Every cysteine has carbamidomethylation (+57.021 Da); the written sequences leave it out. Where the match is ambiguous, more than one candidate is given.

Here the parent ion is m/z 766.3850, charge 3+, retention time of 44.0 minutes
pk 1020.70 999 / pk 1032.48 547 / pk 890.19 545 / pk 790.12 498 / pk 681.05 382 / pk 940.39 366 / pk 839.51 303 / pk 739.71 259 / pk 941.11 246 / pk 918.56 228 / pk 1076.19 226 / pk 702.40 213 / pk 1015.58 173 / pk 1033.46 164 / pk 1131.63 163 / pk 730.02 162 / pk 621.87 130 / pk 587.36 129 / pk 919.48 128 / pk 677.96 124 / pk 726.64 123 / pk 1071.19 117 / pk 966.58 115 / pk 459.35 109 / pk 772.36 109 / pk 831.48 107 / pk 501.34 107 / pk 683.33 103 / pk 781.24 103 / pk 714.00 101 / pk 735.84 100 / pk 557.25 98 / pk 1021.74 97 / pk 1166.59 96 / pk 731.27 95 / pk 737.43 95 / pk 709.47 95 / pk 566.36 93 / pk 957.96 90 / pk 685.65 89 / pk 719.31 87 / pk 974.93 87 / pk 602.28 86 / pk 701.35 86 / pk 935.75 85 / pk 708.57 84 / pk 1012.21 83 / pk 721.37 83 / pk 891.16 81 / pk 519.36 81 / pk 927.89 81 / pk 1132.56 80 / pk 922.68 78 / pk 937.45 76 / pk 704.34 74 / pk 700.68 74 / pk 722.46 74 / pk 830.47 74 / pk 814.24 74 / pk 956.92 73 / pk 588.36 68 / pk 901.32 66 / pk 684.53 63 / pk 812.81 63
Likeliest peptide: [Formyl]-KTCTTVAFTQVNSEDKGALAK (80%) / KT[Formyl]CTTVAFTQVNSEDKGALAK (5%)
Observed mass: 2296.133 Da
Assigned peaks, assuming the first:
459.35: y5
566.36: y11^2+
587.36: y6
602.28: b5-H2O
681.05: y13^2+
701.35: b6-H2O
702.40: y7
719.31: b6
772.36: b7-H2O
790.12: y15^2+
830.47: y16-H2O^2+
831.48: y8
839.51: y16^2+
890.19: y17^2+
918.56: y9
919.48: y9 isotope
937.45: b8
940.39: y18^2+
1020.70: y19^2+
1032.48: y10
1033.46: y10 isotope
1071.19: y20^2+
1076.19: b20^2+
1131.63: y11
1132.56: y11 isotope
1166.59: b10

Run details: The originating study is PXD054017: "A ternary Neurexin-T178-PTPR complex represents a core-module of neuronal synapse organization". Species listed for the study: Mus musculus and Rattus norvegicus. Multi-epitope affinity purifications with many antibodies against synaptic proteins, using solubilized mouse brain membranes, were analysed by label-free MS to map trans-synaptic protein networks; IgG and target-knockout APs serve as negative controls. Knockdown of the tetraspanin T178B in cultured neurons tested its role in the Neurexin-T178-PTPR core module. Sample conditions: material: brain membrane fraction; treatment: affinity purification with anti-GBRG2; method: Orbitrap Elite, CID top10. Digestion: trypsin. These are CID spectra. Fragment m/z values are accurate only to about 0.5.